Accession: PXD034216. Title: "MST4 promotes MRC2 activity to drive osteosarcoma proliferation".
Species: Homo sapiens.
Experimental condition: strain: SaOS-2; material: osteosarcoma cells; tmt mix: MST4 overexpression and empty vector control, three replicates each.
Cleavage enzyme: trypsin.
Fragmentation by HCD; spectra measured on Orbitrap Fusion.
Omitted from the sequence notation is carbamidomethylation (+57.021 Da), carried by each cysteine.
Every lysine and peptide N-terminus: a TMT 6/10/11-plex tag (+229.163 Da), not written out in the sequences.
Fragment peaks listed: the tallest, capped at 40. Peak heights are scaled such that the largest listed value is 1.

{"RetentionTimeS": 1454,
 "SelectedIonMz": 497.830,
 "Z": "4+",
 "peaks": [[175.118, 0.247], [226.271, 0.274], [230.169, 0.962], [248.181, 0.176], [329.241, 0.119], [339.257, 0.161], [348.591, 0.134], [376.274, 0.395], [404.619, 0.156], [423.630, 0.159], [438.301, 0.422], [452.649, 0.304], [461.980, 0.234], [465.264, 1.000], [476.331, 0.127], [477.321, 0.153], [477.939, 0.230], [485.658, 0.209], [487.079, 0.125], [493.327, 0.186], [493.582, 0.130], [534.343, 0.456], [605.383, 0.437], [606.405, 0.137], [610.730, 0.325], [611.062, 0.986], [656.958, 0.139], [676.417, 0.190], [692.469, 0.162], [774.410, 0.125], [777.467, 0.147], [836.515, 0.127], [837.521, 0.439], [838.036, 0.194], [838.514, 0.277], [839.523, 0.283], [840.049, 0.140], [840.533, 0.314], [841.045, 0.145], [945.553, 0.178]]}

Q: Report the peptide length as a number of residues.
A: 11 residues.

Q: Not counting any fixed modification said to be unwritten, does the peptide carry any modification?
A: None to report.

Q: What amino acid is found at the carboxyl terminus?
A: Residue: lysine (K).

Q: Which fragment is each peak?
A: whole tag (230.169), y3 (534.343), y4 (605.383), b6+++ (438.301), y1 (376.274), b7+++ (461.980), b8+++ (485.658), y5 (676.417), p-H2O++++ (493.327), y8 (945.553), b7++ (692.469), b5+++ (404.619), y2 (477.321), y6 (777.467), b3+++ (348.591), p-H2O++++ isotope (493.582), b1 (329.241)

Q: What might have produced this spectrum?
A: VKKPATAAGTK [0.99]

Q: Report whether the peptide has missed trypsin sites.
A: Total missed: 1 (after K2).

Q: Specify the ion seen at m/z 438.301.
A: Peak at m/z 438.301, assigned b6+++: the first 6 residues (VKKPAT), charge 3+.

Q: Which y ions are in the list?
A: y1, y2, y3, y4, y5, y6 and y8.

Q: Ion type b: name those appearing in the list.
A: b1, b3, b5, b6, b7 and b8.